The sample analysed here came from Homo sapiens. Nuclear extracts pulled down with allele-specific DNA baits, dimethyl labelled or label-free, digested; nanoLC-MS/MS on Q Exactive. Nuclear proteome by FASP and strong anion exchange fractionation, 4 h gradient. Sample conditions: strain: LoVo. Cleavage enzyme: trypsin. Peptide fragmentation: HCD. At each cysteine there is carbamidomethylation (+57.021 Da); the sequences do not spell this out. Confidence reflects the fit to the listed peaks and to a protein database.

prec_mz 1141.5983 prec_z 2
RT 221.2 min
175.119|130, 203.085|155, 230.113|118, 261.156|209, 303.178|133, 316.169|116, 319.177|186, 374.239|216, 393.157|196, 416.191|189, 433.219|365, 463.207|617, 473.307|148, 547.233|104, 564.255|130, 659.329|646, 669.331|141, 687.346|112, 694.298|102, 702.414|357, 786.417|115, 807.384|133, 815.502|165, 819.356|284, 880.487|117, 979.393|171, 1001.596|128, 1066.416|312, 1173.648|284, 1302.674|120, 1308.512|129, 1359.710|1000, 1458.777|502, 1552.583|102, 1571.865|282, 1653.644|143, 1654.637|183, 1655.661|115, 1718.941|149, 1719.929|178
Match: (+43.01)-FKNMFLVGEGDSVITQVLNK 0.98
Modified residues: carbamylation on the N-terminus
Elemental formula: C102H164N26O31S
Mass error: +1.9 ppm
Bonds covered: 14 of 19
Protein match: PC4 and SFRS1-interacting protein (PSIP1, O75475)
Location: 423-442
Protein's organism: Homo sapiens
Measured neutral mass: 2281.182 Da
Residues the ladder does not order: F1-K2, G10-D11, S12-V13, T15-Q16, N19-K20
Assignments:
175.119|130 = none, 203.085|155 = none, 230.113|118 = int(TQ), 261.156|209 = y2, 303.178|133 = none, 316.169|116 = none, 319.177|186 = b2, 374.239|216 = y3, 393.157|196 = int(NMF), 416.191|189 = b3-17, 433.219|365 = b3, 463.207|617 = none, 473.307|148 = y4, 547.233|104 = b4-17, 564.255|130 = b4, 659.329|646 = none, 669.331|141 = none, 687.346|112 = none, 694.298|102 = b5-17, 702.414|357 = y6, 786.417|115 = none, 807.384|133 = b6-17, 815.502|165 = y7, 819.356|284 = none, 880.487|117 = none, 979.393|171 = none, 1001.596|128 = y9, 1066.416|312 = none, 1173.648|284 = y11, 1302.674|120 = y12, 1308.512|129 = none, 1359.710|1000 = y13, 1458.777|502 = y14, 1552.583|102 = none, 1571.865|282 = y15, 1653.644|143 = none, 1654.637|183 = none, 1655.661|115 = none, 1718.941|149 = y16, 1719.929|178 = none
Another precursor seems to contribute: AMLAGATAVYSQFITQLTDENQSCCPVCQR, charge 3, m/z 1140.52; its peaks: 175.119: y1, 203.085: b2, 303.178: y2, 316.169: b3, 463.207: y3, 659.329: y5, 687.346: b8, 786.417: b9, 819.356: y6, 979.393: y7, 1066.416: y8, 1552.583: y12, 1653.644: y13